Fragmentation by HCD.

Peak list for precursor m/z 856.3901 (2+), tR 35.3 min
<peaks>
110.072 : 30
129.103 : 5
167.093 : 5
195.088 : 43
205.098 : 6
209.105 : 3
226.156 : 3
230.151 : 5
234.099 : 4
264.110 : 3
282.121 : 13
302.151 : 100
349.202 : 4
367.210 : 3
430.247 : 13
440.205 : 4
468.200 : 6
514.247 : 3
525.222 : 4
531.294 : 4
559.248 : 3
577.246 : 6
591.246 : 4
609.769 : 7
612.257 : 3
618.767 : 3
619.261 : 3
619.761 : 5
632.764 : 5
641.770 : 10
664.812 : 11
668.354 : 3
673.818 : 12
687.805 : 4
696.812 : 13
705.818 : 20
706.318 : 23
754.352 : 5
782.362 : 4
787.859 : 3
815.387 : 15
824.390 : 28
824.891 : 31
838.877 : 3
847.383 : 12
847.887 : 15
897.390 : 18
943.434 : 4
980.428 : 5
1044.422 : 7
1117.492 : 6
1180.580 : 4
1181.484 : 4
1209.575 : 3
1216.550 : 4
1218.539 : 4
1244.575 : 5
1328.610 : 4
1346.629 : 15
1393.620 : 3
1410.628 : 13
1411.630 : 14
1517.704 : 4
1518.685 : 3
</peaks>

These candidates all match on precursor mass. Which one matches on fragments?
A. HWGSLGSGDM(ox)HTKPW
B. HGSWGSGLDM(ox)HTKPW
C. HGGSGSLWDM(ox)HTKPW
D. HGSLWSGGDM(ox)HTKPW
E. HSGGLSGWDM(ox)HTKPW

Choice B (HGSWGSGLDM(ox)HTKPW). Looking at matched b and y ions, we get 18 for A, 21 for B, 18 for C, 19 for D and 17 for E.

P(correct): 99%
Matched peaks: 302.151 = y2; 195.088 = b2; 824.891 = precursor-64^2 13C; 110.072 = imm(H); 824.390 = precursor-64^2; 706.318 = b13^2 13C; 705.818 = b13^2; 897.390 = b9; 1346.629 = b13-64; 847.887 = precursor-18^2 13C; 815.387 = y6; 1411.630 = b13 13C; 1410.628 = b13; 430.247 = y3; 696.812 = b13-18^2; 282.121 = b3; 847.383 = precursor-18^2; 641.770 = b12^2; 1044.422 = b10; 205.098 = y1; 468.200 = b4; 1117.492 = b11-64; 632.764 = b12-18^2; 230.151 = int TK; 980.428 = b10-64; 167.093 = a2; 1244.575 = y11; 591.246 = b11^2; 1181.484 = b11; 782.362 = b8; 440.205 = a4; 1218.539 = b12-64; 349.202 = int HTK-18; 531.294 = y4; 1180.580 = y11-64; 525.222 = b5; 612.257 = b6; 787.859 = y14^2; 226.156 = int KP; 514.247 = int M(ox)HTK; 264.110 = b3-18; 367.210 = int HTK; 668.354 = y5